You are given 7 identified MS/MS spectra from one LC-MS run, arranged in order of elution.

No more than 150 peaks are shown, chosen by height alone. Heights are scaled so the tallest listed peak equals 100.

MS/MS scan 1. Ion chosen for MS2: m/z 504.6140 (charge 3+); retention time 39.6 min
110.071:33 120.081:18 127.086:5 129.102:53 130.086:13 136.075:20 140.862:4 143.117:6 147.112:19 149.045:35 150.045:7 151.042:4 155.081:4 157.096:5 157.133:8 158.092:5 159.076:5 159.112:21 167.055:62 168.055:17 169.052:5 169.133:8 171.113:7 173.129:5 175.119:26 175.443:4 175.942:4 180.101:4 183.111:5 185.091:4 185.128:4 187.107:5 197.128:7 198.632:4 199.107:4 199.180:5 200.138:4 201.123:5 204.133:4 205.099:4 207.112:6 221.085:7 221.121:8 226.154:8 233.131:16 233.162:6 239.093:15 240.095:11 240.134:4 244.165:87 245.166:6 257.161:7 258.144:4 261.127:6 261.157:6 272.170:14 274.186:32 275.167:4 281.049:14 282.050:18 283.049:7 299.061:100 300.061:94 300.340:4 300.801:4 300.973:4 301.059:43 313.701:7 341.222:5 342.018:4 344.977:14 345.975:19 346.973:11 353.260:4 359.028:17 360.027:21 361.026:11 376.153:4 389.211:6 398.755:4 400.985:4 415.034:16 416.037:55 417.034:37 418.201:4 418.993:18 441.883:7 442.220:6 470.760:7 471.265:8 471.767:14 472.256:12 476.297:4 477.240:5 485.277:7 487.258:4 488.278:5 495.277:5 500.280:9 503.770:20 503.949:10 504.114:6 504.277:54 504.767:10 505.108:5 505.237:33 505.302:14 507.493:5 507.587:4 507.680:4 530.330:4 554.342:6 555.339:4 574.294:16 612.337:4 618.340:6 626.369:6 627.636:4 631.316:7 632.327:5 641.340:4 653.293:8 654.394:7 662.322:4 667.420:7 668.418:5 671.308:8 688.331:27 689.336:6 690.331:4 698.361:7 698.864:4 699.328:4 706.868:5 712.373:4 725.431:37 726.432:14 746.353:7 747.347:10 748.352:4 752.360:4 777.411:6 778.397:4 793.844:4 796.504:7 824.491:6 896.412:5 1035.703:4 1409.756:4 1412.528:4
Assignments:
- a2, 129.102
- b7, 725.431
- y2, 274.186
- y6, 688.331
- y1, 175.119
- y5, 574.294
- b7 M+1, 726.432
- y6-NH3, 671.308
- y13-NH3++, 698.361
- a8, 796.504
- y2-NH3, 257.161
- b6, 654.394
- y6 M+1, 689.336
- b8, 824.491
- y3, 389.211
- y13++, 706.868
- y1-NH3, 158.092
- b2, 157.096
- y13-NH3++ M+1, 698.864
- y11-NH3++, 612.337
Best match: VGDRILAVNGQDVR - 0.99

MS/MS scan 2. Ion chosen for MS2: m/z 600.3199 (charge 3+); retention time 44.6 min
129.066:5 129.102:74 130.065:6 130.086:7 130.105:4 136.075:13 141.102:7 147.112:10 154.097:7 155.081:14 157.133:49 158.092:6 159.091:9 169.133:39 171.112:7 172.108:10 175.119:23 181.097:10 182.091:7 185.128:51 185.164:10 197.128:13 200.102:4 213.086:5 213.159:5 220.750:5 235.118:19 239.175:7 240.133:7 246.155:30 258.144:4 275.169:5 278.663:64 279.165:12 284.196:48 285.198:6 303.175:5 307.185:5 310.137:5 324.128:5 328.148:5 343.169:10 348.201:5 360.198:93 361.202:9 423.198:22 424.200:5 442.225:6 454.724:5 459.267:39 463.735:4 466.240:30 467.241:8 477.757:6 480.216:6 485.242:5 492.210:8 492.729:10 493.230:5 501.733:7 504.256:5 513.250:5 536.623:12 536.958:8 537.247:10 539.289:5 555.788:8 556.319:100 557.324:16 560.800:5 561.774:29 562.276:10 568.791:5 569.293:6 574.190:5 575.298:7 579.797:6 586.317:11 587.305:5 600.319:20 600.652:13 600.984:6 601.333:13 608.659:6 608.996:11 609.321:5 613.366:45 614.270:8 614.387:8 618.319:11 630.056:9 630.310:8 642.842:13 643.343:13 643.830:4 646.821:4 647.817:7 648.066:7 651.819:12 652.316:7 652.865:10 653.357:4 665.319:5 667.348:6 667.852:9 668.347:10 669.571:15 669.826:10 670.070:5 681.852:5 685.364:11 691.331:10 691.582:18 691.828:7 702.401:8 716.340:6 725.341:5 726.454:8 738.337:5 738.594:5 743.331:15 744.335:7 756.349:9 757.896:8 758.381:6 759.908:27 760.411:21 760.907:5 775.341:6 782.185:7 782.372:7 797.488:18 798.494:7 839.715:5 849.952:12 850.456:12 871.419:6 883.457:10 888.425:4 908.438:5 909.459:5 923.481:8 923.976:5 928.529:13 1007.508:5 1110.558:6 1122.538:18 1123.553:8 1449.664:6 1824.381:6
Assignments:
- y5, 613.366
- y1, 175.119
- precursor+++, 600.319
- y7, 797.488
- b6, 743.331
- precursor+++ M+1, 600.652
- y8, 928.529
- b8-H2O++, 492.729
- y6, 726.454
- y13++, 757.896
- y7 M+1, 798.494
- b8++, 501.733
- b6 M+1, 744.335
- b7, 871.419
- precursor+++ M+2, 600.984
- y1-NH3, 158.092
- b8-H2O++ M+1, 493.230
- y5++, 307.185
- b4, 485.242
Best match: RQAEEEKMALPELVR - 0.90
Likely also present: ALVLPHIASHHQVDPTEPVGGAR (4+), giving b2 185.128, y2 246.155, b3 284.196, y3 303.175, y4 360.198, y5 459.267, y6 556.319, y7 685.364, y9 883.457

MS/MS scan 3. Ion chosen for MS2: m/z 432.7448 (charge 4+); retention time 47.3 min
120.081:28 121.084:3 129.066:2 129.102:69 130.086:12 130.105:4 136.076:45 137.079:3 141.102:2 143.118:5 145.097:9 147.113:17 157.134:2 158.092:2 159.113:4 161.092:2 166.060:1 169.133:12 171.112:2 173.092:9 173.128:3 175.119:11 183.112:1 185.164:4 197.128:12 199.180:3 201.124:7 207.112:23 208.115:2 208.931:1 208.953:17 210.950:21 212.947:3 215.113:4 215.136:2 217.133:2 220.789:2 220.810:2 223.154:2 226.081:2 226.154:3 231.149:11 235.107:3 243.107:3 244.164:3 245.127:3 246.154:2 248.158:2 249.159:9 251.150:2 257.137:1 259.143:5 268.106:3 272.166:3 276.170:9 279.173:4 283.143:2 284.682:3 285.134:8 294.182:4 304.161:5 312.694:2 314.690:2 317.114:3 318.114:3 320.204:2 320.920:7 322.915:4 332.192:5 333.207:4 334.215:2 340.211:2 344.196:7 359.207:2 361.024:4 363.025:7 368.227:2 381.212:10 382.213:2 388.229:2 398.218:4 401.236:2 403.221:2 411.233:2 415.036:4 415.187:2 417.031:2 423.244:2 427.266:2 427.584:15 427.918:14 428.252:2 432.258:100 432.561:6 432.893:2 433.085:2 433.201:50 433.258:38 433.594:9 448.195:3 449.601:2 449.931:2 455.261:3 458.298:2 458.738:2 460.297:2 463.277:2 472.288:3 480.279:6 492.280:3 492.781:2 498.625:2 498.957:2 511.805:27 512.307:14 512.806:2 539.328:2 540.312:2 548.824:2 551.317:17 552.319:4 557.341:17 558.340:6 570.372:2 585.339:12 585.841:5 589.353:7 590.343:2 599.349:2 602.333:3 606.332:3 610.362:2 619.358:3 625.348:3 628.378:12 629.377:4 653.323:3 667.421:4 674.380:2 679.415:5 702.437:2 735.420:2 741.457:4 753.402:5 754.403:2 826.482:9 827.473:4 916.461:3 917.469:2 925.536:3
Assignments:
- y1-H2O, 129.102
- immonium Y, 136.076
- immonium F, 120.081
- a2, 207.112
- y1, 147.113
- y5, 557.341
- y6, 628.378
- y1-NH3, 130.086
- y5 M+1, 558.340
- y3, 332.192
- y6 M+1, 629.377
- y1-H2O M+1, 130.105
- y7, 741.457
- y5++, 279.173
- internal FHL, 398.218
- b2, 235.107
- internal YFH, 448.195
- immonium Y M+1, 137.079
- immonium F M+1, 121.084
- y9++, 492.280
- y10++, 548.824
- y6++, 314.690
- y12+++ M+1, 449.931
- y13+++ M+1, 498.957
- a2 M+1, 208.115
- y13+++, 498.625
- y9++ M+1, 492.781
- y12+++, 449.601
- internal PKGQ, 411.233
- y5-NH3, 540.312
Best match: AYFHLLNQIAPKGQK - 0.99
Likely also present: KFPVFKAVSFK (3+), giving b2 276.170, y2 294.182, y3 381.212, b4 472.288, y4 480.279, y5 551.317, b5 619.358, y6 679.415, y7 826.482

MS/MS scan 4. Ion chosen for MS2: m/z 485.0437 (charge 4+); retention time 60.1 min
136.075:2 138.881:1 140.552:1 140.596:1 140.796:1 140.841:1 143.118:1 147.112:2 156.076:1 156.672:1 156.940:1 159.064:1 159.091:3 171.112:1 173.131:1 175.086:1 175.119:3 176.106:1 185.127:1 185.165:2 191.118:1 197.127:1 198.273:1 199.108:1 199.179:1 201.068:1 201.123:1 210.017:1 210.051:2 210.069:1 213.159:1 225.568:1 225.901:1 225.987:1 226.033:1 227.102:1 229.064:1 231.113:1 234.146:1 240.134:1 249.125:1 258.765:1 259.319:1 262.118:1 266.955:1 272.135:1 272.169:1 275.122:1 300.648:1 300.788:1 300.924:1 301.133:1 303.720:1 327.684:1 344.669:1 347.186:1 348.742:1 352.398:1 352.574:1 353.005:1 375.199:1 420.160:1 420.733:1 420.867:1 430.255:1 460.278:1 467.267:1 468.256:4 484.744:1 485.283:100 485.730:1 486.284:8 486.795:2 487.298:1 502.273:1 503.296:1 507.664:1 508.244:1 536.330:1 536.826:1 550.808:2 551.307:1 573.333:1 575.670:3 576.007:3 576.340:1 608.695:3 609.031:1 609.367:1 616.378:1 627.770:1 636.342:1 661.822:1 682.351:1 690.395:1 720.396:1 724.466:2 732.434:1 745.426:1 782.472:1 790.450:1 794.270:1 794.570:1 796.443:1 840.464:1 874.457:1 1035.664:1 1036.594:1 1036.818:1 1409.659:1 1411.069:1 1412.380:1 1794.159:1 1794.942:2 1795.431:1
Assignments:
- y16+++, 608.695
- y15+++, 575.670
- y15+++ M+1, 576.007
- y1, 147.112
- a2, 185.165
- y10++, 550.808
- b6, 724.466
- y16+++ M+1, 609.031
- y16+++ M+2, 609.367
- y10++ M+1, 551.307
- y2, 234.146
- y15+++ M+2, 576.340
- b2, 213.159
- y9++, 502.273
Best match: IVIRELLPNGLRESISK - 0.90

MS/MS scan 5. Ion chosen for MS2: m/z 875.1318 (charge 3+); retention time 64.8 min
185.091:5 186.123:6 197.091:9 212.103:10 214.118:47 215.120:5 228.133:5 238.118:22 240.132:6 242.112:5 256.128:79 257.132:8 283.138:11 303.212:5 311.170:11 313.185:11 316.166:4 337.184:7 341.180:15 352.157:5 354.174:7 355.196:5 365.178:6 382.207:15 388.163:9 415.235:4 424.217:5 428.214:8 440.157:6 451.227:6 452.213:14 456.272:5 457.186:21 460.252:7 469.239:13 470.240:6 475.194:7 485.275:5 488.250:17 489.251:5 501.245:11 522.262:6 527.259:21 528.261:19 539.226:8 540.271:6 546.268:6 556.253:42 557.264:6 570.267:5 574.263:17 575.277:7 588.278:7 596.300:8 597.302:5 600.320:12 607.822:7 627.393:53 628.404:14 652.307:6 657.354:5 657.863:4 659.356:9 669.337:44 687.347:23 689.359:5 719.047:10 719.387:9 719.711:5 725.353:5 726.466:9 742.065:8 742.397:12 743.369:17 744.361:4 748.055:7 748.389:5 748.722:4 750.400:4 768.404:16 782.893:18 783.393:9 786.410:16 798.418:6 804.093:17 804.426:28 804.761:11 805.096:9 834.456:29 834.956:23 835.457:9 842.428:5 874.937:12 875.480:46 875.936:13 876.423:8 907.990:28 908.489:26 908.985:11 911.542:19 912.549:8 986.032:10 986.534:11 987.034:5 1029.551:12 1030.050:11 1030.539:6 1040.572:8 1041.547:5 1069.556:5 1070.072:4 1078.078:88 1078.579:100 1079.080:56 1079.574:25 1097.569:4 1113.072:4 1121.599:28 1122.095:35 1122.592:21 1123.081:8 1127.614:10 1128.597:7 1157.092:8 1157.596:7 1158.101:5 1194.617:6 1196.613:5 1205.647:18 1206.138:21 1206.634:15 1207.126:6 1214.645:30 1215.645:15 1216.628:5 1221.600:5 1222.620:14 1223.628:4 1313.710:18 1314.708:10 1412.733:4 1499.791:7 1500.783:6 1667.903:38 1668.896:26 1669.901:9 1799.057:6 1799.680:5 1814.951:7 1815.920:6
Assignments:
- y21++ M+1, 1078.579
- y21++, 1078.078
- internal PAS, 256.128
- y21++ M+2, 1079.080
- y5, 627.393
- b2, 214.118
- y16, 1667.903
- y22++ M+1, 1122.095
- y11, 1214.645
- y16++, 834.456
- y17++, 907.990
- y22++, 1121.599
- y24+++ M+1, 804.426
- y16 M+1, 1668.896
- y17++ M+1, 908.489
- y21++ M+3, 1079.574
- y16++ M+1, 834.956
- internal PAS-H2O, 238.118
- y24++ M+1, 1206.138
- y22++ M+2, 1122.592
- y8, 911.542
- y12, 1313.710
- y24++, 1205.647
- internal PSGVF, 488.250
- y24+++, 804.093
- y11 M+1, 1215.645
- b4, 382.207
- internal PSGV, 341.180
- y24++ M+2, 1206.634
- b5-NH3, 452.213
- b5, 469.239
- y20++, 1029.551
- y24+++ M+2, 804.761
- y17++ M+2, 908.985
- y20++ M+1, 1030.050
- internal NPA, 283.138
- b3, 311.170
- y19++ M+1, 986.534
- y12 M+1, 1314.708
- y19++, 986.032
- y10, 1127.614
- internal NP, 212.103
- y16 M+2, 1669.901
- b2-NH3, 197.091
- y6, 726.466
- y24+++ M+3, 805.096
- y16++ M+2, 835.457
- y8 M+1, 912.549
- internal PAS M+1, 257.132
- y9, 1040.572
- y23++, 1157.092
- y17, 1814.951
- y11++, 607.822
- y14, 1499.791
- y23++ M+1, 1157.596
- b5 M+1, 470.240
- b4-NH3, 365.178
- a2, 186.123
- b5-H2O, 451.227
- y24++ M+3, 1207.126
- y14 M+1, 1500.783
- b2 M+1, 215.120
- y21-NH3++, 1069.556
- b25-NH3++, 1216.628
- internal SP, 185.091
- y8++, 456.272
- y12++, 657.354
- y24-H2O++, 1196.613
- internal QV, 228.133
- internal PSGVF M+1, 489.251
- internal PASV, 355.196
- y19++ M+2, 987.034
- internal PSG, 242.112
- y2, 303.212
- y23++ M+2, 1158.101
- internal FPA, 316.166
- y14++, 750.400
- internal VFPA, 415.235
- y22-NH3++, 1113.072
Best match: VNPASPSGVFPASVVSSEGQVPNLKR - 0.99

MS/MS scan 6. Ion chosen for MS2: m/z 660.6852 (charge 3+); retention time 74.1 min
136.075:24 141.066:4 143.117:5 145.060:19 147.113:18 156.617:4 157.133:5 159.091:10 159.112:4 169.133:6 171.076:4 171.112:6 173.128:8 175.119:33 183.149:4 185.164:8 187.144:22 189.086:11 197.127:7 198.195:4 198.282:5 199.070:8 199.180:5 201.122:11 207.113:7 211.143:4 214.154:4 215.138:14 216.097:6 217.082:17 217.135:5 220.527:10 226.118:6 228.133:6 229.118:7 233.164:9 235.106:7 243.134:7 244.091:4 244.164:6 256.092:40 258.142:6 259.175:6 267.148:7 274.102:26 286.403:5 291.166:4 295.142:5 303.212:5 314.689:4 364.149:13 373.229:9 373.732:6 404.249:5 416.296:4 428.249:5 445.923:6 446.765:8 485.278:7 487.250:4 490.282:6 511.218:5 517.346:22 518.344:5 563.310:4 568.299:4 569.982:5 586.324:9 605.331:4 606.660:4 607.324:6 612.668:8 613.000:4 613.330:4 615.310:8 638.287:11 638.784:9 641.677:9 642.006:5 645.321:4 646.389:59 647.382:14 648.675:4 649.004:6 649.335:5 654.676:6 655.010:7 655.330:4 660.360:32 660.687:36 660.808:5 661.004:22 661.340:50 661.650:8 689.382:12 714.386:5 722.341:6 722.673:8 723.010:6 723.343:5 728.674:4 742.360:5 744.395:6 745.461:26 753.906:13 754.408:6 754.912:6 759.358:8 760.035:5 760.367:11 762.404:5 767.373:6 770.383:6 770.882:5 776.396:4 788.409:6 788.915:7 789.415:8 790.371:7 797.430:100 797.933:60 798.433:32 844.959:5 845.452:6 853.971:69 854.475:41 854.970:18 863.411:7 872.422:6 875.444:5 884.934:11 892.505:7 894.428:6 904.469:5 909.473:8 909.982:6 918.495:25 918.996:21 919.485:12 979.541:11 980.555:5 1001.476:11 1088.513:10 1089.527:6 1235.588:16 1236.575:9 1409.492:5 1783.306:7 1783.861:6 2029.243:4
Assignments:
- y13++, 797.430
- y14++, 853.971
- y13++ M+1, 797.933
- y5, 646.389
- y14++ M+1, 854.475
- b3-H2O, 256.092
- precursor+++, 660.687
- y1, 175.119
- y13++ M+2, 798.433
- b3, 274.102
- y6, 745.461
- y15++, 918.495
- internal TL-CO, 187.144
- y4, 517.346
- y15++ M+1, 918.996
- b2, 145.060
- y14++ M+2, 854.970
- internal SE, 217.082
- b11, 1235.588
- internal TL, 215.138
- internal ESF, 364.149
- y12++, 753.906
- y11++, 689.382
- internal SE-CO, 189.086
- y8, 979.541
- b9, 1001.476
- internal LS, 201.122
- b10, 1088.513
- y16+++, 641.677
- y6++, 373.229
- internal LS-CO, 173.128
- y7++, 446.765
- y13-NH3++ M+1, 789.415
- y15+++, 612.668
- internal SE-H2O, 199.070
- y15-H2O++, 909.473
- b7, 759.358
- y7, 892.505
- precursor-H2O+++ M+1, 655.010
- y13-NH3++, 788.915
- internal EL, 243.134
- internal SF-CO, 207.113
- internal TL-H2O, 197.127
- internal VE, 229.118
- internal SF, 235.106
- y4++, 259.175
- y15-H2O++ M+1, 909.982
- y12++ M+1, 754.408
- precursor-H2O+++, 654.676
- y14-NH3++, 845.452
- y8++, 490.282
- y12++ M+2, 754.912
- y6++ M+1, 373.732
- y14-H2O++, 844.959
- y2, 303.212
- y16+++ M+1, 642.006
- y15+++ M+2, 613.330
- y5-H2O++, 314.689
- y15+++ M+1, 613.000
- y3, 416.296
Best match: GSELSERIESFVETLKR - 0.99

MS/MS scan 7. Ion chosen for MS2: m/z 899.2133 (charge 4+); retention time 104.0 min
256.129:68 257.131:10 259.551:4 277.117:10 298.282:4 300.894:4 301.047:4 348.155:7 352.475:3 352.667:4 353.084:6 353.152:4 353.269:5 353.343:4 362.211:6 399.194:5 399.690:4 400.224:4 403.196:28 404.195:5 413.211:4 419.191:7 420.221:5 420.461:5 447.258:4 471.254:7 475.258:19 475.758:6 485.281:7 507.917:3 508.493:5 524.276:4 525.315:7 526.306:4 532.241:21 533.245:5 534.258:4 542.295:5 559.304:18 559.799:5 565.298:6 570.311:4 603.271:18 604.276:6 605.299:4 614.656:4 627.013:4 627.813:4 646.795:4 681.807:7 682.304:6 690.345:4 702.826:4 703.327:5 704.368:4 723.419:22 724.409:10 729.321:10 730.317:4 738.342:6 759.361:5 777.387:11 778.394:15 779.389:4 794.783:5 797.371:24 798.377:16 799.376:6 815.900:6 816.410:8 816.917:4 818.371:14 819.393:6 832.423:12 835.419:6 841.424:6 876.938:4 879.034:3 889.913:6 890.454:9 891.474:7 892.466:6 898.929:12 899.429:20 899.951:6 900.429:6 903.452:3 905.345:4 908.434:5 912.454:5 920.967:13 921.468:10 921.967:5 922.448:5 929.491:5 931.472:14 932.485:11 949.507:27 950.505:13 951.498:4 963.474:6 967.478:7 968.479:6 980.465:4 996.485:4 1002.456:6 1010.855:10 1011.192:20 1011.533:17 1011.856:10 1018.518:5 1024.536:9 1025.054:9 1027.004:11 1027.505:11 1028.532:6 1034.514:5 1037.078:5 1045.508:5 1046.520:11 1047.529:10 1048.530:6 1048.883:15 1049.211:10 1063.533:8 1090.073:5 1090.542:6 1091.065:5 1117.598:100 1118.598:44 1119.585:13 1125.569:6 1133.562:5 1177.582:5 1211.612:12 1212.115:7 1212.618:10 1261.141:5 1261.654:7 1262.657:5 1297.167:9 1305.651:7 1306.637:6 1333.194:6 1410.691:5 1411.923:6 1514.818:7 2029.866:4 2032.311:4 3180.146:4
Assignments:
- y11, 1117.598
- b3, 256.129
- y11 M+1, 1118.598
- b4, 403.196
- y9, 949.507
- y7, 723.419
- b5, 532.241
- y9++, 475.258
- b6, 603.271
- y11++, 559.304
- b9, 818.371
- y9 M+1, 950.505
- y24++, 1211.612
- y24++ M+2, 1212.618
- b8-H2O, 729.321
- internal FE, 277.117
- b3 M+1, 257.131
- y20++, 1024.536
- y24++ M+1, 1212.115
- internal AAFE, 419.191
- y5, 525.315
- y15, 1514.818
- internal AFE, 348.155
- y9++ M+1, 475.758
- y7++, 362.211
- b6 M+1, 604.276
- y8-NH3, 835.419
- b24++, 1125.569
- y25++, 1261.141
- y21++, 1090.073
- b5 M+1, 533.245
Best match: [Acetyl]-AAAFEASGALAAVATAMPAEHVAVQVPAPEPTPGPVR - 0.90

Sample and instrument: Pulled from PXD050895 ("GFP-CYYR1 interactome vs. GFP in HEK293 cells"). The specimen is from Homo sapiens. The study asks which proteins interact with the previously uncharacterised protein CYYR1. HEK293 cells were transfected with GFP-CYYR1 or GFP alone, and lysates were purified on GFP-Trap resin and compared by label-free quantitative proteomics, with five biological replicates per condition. Recorded for this sample: strain: HEK293; material: cell lysate; extract: GFP-Trap affinity pull-down. Digestion protease: trypsin. MS/MS on Q Exactive HF-X, fragmentation by HCD.